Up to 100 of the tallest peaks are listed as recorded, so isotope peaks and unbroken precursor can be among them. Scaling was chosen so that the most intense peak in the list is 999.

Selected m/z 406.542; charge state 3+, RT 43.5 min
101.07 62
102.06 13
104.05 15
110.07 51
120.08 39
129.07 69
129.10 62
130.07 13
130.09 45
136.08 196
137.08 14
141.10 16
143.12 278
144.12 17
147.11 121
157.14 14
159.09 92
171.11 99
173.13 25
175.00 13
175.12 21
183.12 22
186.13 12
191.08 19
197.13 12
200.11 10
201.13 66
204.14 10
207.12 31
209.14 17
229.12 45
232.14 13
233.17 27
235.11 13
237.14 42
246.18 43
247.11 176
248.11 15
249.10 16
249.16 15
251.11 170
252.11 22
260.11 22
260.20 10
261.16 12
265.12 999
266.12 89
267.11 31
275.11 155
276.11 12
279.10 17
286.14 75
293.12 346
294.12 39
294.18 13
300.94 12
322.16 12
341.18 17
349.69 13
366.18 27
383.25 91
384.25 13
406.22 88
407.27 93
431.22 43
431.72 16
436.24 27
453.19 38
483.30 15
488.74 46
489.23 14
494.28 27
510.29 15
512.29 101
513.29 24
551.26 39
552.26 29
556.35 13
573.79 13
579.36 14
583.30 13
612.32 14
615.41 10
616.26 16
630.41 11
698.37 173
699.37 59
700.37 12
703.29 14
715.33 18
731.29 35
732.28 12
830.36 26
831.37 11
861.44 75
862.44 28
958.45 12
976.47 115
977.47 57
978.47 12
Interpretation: AGLDYWEHVK [99%]
Mods: none; Theoretical neutral mass: 1216.5877 Da; Backbone bonds with an ion: 9 of 9
Labelled peaks: 147.11 y1 | 246.18 y2 | 383.25 y3 | 512.29 y4 | 698.37 y5 | 349.69 y5^2 | 861.44 y6 | 431.22 y6^2 | 976.47 y7 | 488.74 y7^2 | 573.79 y9^2 | 129.07 b2 | 129.10 y1-H2O | 130.09 y1-NH3 | 494.28 y4-H2O | 341.18 y5-NH3^2 | 958.45 y7-H2O | 101.07 a2 | 286.14 int(GLD) | 366.18 int(EHV) | 453.19 int(WEH) | 552.26 int(WEHV) | 616.26 int(YWEH) | 102.06 immonium E | 110.07 immonium H | 136.08 immonium Y | 159.09 immonium W | 137.08 immonium Y iso1 | 384.25 y3 iso1 | 431.72 y6^2 iso1 | 489.23 y7^2 iso1 | 513.29 y4 iso1 | 699.37 y5 iso1 | 700.37 y5 iso2 | 862.44 y6 iso1 | 977.47 y7 iso1 | 978.47 y7 iso2

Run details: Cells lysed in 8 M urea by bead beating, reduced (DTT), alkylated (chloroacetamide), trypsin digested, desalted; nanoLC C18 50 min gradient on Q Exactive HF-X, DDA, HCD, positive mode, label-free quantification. Sample conditions: material: bacterial cells; medium: meat simulation medium; time: exponential growth phase. Enzyme: trypsin. Instrument: Q Exactive HF-X; fragmentation: HCD.